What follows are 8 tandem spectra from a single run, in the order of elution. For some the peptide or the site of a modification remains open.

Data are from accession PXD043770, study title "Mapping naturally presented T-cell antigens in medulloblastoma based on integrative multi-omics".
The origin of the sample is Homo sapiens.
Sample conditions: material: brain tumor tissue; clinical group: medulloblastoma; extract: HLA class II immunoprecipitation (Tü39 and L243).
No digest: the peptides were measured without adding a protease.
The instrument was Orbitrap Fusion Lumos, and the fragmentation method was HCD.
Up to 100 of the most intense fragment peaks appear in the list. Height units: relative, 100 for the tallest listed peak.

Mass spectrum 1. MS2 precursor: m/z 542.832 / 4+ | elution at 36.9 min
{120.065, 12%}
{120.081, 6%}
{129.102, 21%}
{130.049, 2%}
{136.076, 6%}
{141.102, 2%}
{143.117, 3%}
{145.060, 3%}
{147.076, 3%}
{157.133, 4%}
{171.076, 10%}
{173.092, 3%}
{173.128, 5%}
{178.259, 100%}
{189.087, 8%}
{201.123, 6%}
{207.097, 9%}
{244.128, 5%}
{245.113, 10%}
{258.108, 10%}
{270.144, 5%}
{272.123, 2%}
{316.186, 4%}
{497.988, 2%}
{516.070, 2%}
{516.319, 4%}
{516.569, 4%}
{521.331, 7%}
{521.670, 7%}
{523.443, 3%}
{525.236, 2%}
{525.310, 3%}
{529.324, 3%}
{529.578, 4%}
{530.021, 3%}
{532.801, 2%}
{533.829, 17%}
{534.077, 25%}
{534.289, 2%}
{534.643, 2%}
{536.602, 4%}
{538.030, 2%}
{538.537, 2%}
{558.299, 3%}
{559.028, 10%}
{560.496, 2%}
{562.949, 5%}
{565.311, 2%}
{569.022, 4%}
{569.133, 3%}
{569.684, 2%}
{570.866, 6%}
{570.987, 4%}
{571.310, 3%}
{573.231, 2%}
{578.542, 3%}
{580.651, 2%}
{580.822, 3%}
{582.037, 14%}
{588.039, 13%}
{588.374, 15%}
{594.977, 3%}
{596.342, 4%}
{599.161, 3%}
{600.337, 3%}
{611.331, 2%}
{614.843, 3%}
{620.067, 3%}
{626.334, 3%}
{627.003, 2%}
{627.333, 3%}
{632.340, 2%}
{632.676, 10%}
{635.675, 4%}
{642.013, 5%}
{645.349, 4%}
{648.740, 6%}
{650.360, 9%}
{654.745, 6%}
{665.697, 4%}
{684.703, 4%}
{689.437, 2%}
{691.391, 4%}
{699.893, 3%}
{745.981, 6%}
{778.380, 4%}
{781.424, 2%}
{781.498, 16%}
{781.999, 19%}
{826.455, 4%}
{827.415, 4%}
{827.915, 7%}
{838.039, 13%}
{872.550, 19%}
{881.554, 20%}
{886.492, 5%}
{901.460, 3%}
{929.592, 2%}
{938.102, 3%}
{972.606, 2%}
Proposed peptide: APIKKQKKRVAELALSLSST, 0.90
Marked peaks: y1 (120.065), a2 (141.102), y2-H2O (189.087), y2 (207.097), b14(3+) (521.331), b14(3+)+i (521.670), b15(3+) (559.028), b16(3+) (588.039), b16(3+)+i (588.374), y12-H2O(2+) (614.843), b18(3+) (654.745), b12(2+) (689.437), b13(2+) (745.981), b14(2+) (781.498), b14(2+)+i (781.999), b15(2+) (838.039), b16-H2O(2+) (872.550), b16(2+) (881.554), b17-NH3(2+) (929.592), b17(2+) (938.102), b18-H2O(2+) (972.606)

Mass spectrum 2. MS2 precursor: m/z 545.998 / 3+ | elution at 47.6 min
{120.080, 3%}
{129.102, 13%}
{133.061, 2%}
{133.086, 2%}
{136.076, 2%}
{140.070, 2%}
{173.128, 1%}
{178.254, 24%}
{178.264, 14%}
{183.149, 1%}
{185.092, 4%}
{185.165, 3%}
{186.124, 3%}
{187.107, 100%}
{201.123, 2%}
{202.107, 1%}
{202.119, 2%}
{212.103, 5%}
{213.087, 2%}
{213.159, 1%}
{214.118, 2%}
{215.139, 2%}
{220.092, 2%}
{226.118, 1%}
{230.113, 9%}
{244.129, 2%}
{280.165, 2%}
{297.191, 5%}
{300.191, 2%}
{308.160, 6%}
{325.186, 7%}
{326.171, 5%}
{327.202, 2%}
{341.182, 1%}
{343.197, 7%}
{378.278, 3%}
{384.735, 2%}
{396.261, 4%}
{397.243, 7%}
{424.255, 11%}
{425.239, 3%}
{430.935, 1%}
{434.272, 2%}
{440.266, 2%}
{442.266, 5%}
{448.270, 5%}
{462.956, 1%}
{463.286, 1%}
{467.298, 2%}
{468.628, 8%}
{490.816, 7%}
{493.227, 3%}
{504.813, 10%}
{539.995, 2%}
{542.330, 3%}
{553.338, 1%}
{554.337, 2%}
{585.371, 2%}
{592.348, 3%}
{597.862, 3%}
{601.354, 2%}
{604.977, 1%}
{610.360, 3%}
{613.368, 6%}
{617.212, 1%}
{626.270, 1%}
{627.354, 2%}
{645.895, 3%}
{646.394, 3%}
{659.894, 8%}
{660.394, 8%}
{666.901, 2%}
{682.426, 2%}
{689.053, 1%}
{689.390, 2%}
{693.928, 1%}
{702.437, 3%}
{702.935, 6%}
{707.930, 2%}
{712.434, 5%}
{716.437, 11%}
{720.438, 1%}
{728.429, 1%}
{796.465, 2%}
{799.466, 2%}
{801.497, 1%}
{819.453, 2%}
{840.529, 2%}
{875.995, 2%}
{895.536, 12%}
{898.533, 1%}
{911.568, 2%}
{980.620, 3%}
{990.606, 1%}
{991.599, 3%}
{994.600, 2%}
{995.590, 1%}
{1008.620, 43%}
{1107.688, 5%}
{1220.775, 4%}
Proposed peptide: QTLVPAKVASKNVIPA, 0.99
Marked peaks: int. LV-CO (185.165), int. NV-CO (186.124), y2 (187.107), a2 (202.119), b2-H2O (212.103), b2-NH3 (213.087), int. LV (213.159), int. NV (214.118), int. TL (215.139), b2 (230.113), int. PAK (297.191), y3 (300.191), b3-H2O (325.186), b3-NH3 (326.171), int. NVI (327.202), b3 (343.197), int. VPAK (396.261), b4-H2O (424.255), b4-NH3 (425.239), b4 (442.266), int. PAKVA (467.298), y10-H2O(2+) (504.813), precursor-H2O(3+) (539.995), b11-H2O(2+) (553.338), b6-H2O (592.348), y12(2+) (597.862), b6 (610.360), b13-H2O(2+) (659.894), b13-H2O(2+)+i (660.394), b14-H2O(2+) (716.437), b7-H2O (720.438), y7 (728.429), y8 (799.466), y9 (898.533), b10 (995.590), y10-H2O (1008.620)

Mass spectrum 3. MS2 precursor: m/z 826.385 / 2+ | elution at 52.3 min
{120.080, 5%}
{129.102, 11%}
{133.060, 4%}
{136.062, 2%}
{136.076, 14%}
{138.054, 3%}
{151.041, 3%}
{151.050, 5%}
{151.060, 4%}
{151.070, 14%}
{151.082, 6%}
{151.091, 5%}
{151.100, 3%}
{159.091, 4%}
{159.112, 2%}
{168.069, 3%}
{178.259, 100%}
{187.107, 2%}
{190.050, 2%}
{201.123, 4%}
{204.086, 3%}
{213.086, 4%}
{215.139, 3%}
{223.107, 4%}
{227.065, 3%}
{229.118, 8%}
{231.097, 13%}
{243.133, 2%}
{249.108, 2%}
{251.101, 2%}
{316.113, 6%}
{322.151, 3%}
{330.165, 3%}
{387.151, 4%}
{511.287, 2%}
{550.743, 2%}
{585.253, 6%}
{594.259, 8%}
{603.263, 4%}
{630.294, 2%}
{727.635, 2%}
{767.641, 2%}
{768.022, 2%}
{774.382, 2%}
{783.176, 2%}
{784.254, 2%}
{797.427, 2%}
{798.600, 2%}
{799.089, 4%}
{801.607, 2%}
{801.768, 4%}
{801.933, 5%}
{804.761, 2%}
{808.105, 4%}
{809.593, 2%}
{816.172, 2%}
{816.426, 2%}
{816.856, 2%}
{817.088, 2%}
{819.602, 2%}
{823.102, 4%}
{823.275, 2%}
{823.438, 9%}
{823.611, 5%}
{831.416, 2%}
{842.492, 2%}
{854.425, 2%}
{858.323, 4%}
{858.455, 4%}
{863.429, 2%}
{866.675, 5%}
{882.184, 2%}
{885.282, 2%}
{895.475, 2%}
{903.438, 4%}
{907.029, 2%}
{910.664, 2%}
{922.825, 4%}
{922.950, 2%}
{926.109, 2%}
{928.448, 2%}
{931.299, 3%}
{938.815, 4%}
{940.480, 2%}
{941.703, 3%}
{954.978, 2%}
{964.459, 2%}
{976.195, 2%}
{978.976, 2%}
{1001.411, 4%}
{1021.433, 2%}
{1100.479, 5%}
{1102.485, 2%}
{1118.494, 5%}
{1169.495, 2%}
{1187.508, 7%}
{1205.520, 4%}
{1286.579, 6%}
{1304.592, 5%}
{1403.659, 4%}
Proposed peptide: unknown

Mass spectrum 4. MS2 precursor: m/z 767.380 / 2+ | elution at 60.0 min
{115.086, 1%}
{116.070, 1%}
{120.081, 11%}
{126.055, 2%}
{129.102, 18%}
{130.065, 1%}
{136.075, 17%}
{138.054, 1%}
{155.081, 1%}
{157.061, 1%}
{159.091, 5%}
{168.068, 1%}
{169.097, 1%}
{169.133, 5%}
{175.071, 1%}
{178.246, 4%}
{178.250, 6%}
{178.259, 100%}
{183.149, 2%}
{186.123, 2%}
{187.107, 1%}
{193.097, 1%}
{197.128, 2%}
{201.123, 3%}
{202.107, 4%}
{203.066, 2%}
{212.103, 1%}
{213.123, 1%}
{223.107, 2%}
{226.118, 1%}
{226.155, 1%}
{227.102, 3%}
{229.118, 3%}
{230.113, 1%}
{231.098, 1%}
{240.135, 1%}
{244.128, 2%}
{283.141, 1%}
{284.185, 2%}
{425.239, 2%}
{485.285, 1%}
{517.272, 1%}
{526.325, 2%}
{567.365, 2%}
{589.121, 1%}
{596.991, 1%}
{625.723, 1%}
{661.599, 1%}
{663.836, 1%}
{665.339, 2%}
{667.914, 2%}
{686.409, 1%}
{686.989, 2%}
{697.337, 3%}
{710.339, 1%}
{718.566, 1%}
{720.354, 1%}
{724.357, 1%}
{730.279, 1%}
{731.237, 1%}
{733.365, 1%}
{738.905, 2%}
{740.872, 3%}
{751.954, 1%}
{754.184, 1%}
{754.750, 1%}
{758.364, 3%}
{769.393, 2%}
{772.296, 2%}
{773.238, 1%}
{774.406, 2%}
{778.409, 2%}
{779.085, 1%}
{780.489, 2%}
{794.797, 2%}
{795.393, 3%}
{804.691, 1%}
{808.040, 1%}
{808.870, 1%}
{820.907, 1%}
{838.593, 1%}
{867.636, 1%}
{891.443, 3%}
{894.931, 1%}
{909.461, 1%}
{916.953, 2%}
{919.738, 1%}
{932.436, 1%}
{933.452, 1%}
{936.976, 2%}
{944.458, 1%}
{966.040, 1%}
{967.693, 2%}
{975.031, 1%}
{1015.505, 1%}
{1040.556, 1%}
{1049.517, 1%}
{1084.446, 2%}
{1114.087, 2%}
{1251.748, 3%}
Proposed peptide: unknown

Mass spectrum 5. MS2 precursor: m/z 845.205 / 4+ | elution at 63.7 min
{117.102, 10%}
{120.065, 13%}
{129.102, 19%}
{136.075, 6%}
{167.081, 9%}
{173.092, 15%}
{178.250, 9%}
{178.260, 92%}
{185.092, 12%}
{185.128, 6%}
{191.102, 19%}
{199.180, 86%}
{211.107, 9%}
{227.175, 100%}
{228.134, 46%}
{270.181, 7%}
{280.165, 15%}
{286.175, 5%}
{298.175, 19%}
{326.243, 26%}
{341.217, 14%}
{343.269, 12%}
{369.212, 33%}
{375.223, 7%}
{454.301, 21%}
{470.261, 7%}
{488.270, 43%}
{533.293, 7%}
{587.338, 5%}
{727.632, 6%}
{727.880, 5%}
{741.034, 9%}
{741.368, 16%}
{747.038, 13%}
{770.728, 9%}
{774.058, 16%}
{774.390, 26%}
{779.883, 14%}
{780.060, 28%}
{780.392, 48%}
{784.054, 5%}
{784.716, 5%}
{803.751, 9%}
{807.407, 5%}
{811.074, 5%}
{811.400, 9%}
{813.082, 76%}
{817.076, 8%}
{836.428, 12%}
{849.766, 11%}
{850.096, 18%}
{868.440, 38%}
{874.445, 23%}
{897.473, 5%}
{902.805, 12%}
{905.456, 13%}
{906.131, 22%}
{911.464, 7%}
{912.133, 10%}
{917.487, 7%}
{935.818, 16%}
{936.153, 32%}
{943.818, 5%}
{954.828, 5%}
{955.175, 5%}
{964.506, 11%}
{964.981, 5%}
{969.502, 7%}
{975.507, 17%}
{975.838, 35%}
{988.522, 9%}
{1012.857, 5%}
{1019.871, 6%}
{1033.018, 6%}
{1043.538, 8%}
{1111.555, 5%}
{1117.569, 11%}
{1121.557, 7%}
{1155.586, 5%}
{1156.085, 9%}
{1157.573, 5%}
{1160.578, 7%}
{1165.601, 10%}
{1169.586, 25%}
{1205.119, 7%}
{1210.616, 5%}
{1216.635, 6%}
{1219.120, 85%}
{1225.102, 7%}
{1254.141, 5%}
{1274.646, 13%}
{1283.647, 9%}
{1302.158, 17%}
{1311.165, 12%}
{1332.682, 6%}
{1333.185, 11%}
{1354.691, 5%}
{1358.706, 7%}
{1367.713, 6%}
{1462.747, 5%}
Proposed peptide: no peptide assigned

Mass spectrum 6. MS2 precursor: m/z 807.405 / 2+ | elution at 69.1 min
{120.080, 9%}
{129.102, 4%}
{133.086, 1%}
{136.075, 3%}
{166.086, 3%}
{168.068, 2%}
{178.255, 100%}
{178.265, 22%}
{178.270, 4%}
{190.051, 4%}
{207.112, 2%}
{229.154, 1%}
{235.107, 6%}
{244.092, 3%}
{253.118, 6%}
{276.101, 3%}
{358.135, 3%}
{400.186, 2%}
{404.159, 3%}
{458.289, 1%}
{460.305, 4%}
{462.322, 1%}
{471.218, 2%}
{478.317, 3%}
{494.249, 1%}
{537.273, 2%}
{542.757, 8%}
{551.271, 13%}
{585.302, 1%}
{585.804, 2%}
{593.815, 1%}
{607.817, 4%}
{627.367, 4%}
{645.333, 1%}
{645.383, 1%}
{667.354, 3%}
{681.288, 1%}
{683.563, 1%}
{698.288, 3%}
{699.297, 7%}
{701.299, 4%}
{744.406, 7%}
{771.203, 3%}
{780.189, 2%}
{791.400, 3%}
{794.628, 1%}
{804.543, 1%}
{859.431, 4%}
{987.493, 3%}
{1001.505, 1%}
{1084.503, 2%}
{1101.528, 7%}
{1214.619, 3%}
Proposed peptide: M[Oxidation]QQKLVDQNIFSF, 0.99
Marked peaks: imm F (120.080), y1 (166.086), y2-H2O (235.107), y2 (253.118), b2 (276.101), int. DQN (358.135), y3 (400.186), b3 (404.159), int. DQNI (471.218), b8(2+) (494.249), b9-NH3(2+) (542.757), b9(2+) (551.271), b10(2+) (607.817), b5 (645.333), b6 (744.406), b7 (859.431), b8 (987.493), b9-NH3 (1084.503), b9 (1101.528), b10 (1214.619)

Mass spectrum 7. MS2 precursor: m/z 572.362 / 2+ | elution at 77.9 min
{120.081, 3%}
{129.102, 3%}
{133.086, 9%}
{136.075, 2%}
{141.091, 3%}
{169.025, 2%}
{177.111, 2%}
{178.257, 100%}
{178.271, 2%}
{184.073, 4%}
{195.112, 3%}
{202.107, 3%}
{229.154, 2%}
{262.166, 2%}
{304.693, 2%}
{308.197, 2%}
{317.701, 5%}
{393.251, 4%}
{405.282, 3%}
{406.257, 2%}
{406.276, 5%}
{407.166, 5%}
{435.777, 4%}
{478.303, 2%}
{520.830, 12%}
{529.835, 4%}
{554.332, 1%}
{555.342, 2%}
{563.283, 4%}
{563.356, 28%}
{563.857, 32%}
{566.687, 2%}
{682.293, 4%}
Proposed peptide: no peptide assigned

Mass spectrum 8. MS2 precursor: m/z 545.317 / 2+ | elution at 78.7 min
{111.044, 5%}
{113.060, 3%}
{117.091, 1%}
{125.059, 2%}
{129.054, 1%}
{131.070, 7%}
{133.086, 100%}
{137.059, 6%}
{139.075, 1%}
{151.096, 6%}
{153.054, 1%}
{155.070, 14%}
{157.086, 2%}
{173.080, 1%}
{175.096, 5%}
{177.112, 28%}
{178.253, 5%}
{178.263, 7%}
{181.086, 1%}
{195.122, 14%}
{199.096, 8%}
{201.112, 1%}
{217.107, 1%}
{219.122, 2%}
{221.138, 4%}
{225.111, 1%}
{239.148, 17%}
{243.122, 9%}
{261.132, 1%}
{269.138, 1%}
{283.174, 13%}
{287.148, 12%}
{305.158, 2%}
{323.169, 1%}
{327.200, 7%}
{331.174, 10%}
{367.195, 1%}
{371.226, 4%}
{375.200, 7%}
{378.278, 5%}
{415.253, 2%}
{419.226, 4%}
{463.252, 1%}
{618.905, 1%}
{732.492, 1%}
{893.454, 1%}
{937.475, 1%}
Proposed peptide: no confident match